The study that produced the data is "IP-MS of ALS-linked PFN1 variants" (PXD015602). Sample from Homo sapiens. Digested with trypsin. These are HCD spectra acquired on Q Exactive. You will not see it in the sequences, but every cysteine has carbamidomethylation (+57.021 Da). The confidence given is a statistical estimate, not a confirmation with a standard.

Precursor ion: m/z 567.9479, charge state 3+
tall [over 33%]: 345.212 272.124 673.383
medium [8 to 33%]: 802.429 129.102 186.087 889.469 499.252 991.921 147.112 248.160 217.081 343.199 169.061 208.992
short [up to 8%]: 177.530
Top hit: VGDVQGQESESQLPTK
Confidence in the match: firm, 99%
Modifications: none; Cleavages seen: 8 of 15; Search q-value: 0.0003; Residues the ladder does not order: V1-D3, V4-Q5, G6-E8, S11-L13
Fragment matches: 147.112 (y1); 248.160 (y2); 345.212 (y3); 673.383 (y6); 802.429 (y7); 889.469 (y8); 272.124 (b3); 499.252 (b5); 129.102 (a2); 186.087 (int QG); 217.081 (int ES)